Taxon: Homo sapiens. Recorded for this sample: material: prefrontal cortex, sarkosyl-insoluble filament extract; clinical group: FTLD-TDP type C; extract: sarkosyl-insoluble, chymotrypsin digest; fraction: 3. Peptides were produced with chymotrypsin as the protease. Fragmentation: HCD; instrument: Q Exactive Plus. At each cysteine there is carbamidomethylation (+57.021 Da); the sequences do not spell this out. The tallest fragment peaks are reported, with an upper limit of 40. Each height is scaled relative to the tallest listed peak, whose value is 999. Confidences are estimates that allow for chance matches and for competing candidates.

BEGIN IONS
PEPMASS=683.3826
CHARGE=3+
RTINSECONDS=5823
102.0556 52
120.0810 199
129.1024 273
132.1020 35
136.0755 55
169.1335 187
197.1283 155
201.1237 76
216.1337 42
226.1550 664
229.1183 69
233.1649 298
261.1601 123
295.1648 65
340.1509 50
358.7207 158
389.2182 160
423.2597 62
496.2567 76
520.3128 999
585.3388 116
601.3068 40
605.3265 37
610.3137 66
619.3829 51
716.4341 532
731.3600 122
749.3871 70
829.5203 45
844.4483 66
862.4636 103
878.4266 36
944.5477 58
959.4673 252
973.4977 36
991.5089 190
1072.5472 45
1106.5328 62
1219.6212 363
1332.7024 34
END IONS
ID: LFSKEGSIEIDIPVPKYL (high, 99%)
Formula: C97H154N20O28 | Theoretical neutral mass: 2047.1241 Da | Mass error: +0.9 ppm | Matched intensity: 86% | Backbone bonds with an ion: 13 of 17 | Source protein: Methylcrotonoyl-CoA carboxylase subunit alpha, mitochondrial (MCCC1, Q96RQ3) | Species: Homo sapiens | Measured neutral mass: 2047.126 Da | Order not shown by the fragments: L1-F2, S3-E5, G6-S7
Explained peaks:
  102.0556 imm. E
  120.0810 imm. F
  132.1020 y1+
  136.0755 imm. Y
  169.1335 internal PV-CO
  197.1283 internal PV
  201.1237 internal SI
  216.1337 internal SK
  226.1550 internal PK
  229.1183 internal ID
  233.1649 a2+
  261.1601 b2+
  295.1648 y2+
  358.7207 y6++
  389.2182 internal PKY
  423.2597 y3+
  496.2567 b9++
  520.3128 y4+
  585.3388 internal PVPKY
  601.3068 b11-H2O++
  605.3265 b5+
  610.3137 b11++
  619.3829 y5+
  716.4341 y6+
  749.3871 b7+
  829.5203 y7+
  844.4483 b8-H2O+
  862.4636 b8+
  944.5477 y8+
  973.4977 b9-H2O+
  991.5089 b9+
  1219.6212 b11+
  1332.7024 b12+